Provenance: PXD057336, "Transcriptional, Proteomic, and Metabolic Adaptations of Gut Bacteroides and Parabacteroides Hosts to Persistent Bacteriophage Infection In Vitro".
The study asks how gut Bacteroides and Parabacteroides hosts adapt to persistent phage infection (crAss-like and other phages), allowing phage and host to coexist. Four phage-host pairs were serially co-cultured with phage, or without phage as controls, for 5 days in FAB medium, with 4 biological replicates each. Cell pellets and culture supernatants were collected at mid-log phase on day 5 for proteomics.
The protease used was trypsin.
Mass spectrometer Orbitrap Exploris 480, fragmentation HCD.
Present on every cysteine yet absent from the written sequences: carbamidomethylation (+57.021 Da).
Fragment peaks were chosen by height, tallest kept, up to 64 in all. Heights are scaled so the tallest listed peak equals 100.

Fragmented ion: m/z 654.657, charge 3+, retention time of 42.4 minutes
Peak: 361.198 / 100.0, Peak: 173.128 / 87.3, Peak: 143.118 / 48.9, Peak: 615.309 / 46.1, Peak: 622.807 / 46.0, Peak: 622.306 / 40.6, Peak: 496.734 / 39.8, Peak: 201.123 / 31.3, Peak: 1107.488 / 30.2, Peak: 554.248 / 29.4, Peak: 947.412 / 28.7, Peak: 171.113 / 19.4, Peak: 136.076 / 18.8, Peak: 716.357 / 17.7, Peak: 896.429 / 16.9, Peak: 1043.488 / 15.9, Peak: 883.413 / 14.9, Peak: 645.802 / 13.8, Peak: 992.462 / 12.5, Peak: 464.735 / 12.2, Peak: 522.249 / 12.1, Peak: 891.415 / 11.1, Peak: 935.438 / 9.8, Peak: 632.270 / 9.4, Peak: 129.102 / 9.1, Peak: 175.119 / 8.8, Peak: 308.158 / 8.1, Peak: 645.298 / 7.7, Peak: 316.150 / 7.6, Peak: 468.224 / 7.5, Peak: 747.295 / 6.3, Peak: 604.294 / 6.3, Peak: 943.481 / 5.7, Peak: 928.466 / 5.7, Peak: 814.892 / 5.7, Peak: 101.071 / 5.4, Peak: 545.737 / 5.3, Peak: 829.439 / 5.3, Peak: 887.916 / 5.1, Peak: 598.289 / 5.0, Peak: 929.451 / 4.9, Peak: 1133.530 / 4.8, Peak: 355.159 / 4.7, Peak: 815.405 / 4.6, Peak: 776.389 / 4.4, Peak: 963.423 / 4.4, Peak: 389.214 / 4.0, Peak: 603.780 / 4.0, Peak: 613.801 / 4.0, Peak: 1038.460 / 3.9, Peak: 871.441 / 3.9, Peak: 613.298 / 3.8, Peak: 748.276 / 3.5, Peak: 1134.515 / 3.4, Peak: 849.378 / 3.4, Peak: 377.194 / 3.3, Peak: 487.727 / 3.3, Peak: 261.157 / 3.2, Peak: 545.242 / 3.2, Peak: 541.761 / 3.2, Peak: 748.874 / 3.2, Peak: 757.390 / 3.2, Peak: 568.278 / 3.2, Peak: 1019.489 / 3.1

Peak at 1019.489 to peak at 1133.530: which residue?
A gap of 114.041 fits asparagine (N), residue mass 114.043.

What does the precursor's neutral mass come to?
Result 1960.949 Da; calc: (m/z − 1.00728) × 3.

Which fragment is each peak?
261.157 y2
389.214 y3
615.309 y5
308.158 y5^2
716.357 y6
829.439 y7
943.481 y8
757.390 y13^2
814.892 y14^2
896.429 y15^2
171.113 b2
1019.489 b9
1133.530 b10
129.102 y1-H2O
598.289 y5-NH3
748.874 y13-NH3^2
887.916 y15-NH3^2
143.118 a2
355.159 int. PEQ
101.071 immonium Q
136.076 immonium Y

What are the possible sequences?
AVYDQKDQANLTPEQNK - high

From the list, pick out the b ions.
b2, b9 and b10.